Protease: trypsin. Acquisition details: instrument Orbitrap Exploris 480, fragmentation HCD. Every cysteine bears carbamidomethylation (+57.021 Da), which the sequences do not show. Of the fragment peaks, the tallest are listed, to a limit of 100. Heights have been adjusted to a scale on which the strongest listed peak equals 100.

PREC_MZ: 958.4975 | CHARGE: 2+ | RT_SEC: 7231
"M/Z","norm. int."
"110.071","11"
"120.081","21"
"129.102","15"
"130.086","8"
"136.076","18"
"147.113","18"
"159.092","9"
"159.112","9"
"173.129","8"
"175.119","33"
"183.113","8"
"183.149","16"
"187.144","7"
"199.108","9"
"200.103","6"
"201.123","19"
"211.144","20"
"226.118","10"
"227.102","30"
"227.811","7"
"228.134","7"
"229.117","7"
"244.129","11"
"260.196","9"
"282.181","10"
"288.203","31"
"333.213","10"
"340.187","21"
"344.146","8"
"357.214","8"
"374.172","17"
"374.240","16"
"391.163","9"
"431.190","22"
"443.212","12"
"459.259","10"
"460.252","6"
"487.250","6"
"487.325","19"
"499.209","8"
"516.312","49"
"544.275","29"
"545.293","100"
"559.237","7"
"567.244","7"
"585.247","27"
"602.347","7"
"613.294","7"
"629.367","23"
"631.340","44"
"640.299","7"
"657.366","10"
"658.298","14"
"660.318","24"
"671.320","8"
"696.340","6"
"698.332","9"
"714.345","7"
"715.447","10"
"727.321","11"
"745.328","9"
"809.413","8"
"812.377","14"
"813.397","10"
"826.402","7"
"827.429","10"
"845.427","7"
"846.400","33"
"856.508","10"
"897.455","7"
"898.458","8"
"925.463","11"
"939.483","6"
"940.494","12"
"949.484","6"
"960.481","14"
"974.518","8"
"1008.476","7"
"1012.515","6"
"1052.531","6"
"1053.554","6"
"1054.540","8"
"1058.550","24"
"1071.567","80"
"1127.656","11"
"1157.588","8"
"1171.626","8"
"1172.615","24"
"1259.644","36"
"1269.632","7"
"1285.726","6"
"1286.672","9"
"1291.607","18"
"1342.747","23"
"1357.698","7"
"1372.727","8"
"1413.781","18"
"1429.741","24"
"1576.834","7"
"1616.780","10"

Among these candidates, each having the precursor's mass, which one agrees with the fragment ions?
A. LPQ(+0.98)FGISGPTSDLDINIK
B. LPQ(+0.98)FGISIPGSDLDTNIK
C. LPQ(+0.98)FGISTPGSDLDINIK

Answer: C
Matched b and y ions by option: 17 for A, 13 for B and 19 for C.

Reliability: 99%
Fragment annotation: 120.081 (F immonium) | 129.102 (y1-H2O) | 130.086 (y1-NH3) | 147.113 (y1) | 183.149 (a2) | 211.144 (b2) | 260.196 (y2) | 340.187 (b3) | 344.146 (internal DLD) | 357.214 (y3-NH3) | 374.172 (internal PQ(+0.98)F) | 374.240 (y3) | 431.190 (internal PQ(+0.98)FG) | 459.259 (a4) | 487.250 (b4) | 487.325 (y4) | 544.275 (b5) | 585.247 (internal PGSDLD) | 602.347 (y5) | 629.367 (a6) | 657.366 (b6) | 715.447 (y6) | 827.429 (b8-H2O) | 845.427 (b8) | 925.463 (b9-NH3) | 949.484 (prec-H2O^2) | 974.518 (y9) | 1053.554 (y10-H2O) | 1054.540 (y10-NH3) | 1071.567 (y10) | 1172.615 (y11) | 1259.644 (y12) | 1372.727 (y13) | 1429.741 (y14) | 1576.834 (y15)